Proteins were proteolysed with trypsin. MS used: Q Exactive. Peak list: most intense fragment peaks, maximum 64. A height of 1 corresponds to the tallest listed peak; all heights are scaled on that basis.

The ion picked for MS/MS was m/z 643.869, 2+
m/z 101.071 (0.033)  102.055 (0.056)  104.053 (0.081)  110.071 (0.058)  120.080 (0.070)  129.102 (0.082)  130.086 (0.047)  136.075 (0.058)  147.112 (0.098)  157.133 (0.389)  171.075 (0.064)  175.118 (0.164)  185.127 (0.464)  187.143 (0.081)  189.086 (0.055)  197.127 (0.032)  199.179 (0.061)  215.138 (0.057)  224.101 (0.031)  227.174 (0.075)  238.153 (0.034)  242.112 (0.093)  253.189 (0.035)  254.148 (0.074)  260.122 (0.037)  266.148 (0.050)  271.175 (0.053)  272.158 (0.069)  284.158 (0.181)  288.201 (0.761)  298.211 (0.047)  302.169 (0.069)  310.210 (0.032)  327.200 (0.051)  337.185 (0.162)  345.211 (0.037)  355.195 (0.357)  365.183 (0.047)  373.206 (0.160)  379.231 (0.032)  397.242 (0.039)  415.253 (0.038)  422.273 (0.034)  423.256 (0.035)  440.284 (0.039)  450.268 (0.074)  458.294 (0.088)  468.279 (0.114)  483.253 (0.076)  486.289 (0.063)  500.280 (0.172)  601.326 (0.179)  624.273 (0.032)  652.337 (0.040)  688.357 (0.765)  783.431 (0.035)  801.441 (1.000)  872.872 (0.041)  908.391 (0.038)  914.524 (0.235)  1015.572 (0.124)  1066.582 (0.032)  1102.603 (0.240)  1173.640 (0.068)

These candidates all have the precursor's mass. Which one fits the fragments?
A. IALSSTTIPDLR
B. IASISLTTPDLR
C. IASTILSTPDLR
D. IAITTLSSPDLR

Candidate C, IASTILSTPDLR. Matched b and y ions per candidate: 7 for A, 9 for B, 14 for C and 7 for D.

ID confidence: 99%
Fragment matches: [(175.118, "y1"), (288.201, "y2"), (500.280, "y4"), (601.326, "y5"), (688.357, "y6"), (801.441, "y7"), (914.524, "y8"), (1015.572, "y9"), (1102.603, "y10"), (1173.640, "y11"), (185.127, "b2"), (272.158, "b3"), (373.206, "b4"), (486.289, "b5"), (271.175, "y2-NH3"), (483.253, "y4-NH3"), (783.431, "y7-H2O"), (254.148, "b3-H2O"), (355.195, "b4-H2O"), (468.279, "b5-H2O"), (157.133, "a2"), (345.211, "a4"), (458.294, "a5"), (171.075, "int. ST-H2O"), (187.143, "int. TI-CO"), (189.086, "int. ST"), (197.127, "int. TI-H2O"), (199.179, "int. IL-CO"), (215.138, "int. TI"), (227.174, "int. IL"), (242.112, "int. AST-H2O"), (260.122, "int. AST"), (284.158, "int. STI-H2O"), (302.169, "int. STI"), (415.253, "int. STIL")]